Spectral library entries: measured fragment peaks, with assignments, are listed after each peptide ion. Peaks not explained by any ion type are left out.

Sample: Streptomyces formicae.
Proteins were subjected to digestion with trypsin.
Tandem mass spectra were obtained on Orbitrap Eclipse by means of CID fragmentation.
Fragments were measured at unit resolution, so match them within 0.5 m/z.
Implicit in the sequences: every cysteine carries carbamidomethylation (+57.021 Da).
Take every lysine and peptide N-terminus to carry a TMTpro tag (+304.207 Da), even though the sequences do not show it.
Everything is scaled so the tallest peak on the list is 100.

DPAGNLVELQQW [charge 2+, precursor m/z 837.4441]
315.2,"10" (y2-18);
333.2,"17" (y2);
420.2,"23" (b1);
443.2,"7" (y3-18);
444.1,"9" (y3-17);
461.2,"19" (y3);
499.3,"8" (b2-18);
574.4,"18" (y4);
588.3,"9" (b3);
685.4,"7" (y5-18);
703.4,"40" (y5);
704.4,"5" (y5 iso1);
759.4,"10" (b5);
802.4,"21" (y6);
828.6,"16" (precursor-18^2+);
872.5,"20" (b6);
915.4,"5" (y7);
971.5,"100" (b7);
972.5,"8" (b7 iso1);
1086.6,"8" (y9);
1100.5,"57" (b8);
1213.7,"99" (b9);
1214.7,"8" (b9 iso1);
1254.6,"30" (y11);
1255.6,"6" (y11 iso1);
1341.7,"78" (b10);
1342.8,"9" (b10 iso1)
Conf.: confident

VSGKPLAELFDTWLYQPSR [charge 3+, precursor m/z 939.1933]
359.2,"27" (y3);
404.3,"27" (b1);
490.8,"53" (b4^2+);
491.4,"22" (b2);
596.1,"17" (b6^2+);
631.8,"32" (b7^2+);
650.3,"48" (y5);
695.9,"63" (b8^2+);
752.9,"51" (b9^2+);
763.4,"30" (y6);
826.4,"44" (b10^2+);
883.5,"81" (b11^2+);
925.5,"25" (b12-17^2+ or b12-18^2+);
949.5,"25" (y7);
1027.6,"21" (b13^2+);
1050.5,"100" (y8);
1084.1,"39" (b14^2+);
1163.6,"18" (y17^2+);
1165.5,"73" (y9 or b15^2+);
1207.1,"80" (y18^2+);
1229.7,"61" (b16^2+);
1312.6,"36" (y10);
1425.7,"23" (y11);
1554.7,"22" (y12);
1555.7,"25" (y12 iso1);
1835.9,"26" (y15)
Conf.: confident

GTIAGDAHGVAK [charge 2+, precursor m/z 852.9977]
451.3,"28" (y1);
463.2,"9" (b2);
522.4,"37" (y2);
576.3,"18" (b3);
621.4,"9" (y3);
647.4,"25" (b4);
678.4,"56" (y4);
815.5,"35" (y5);
819.5,"100" (b6);
820.4,"10" (b6 iso1);
844.0,"68" (precursor-18^2+);
886.5,"81" (y6);
887.6,"11" (y6 iso1);
890.5,"28" (b7);
1027.5,"43" (b8);
1058.6,"31" (y8);
1129.6,"34" (y9);
1183.6,"50" (b10);
1242.6,"10" (y10);
1254.7,"48" (b11);
1255.5,"8" (b11 iso1)
Conf.: confident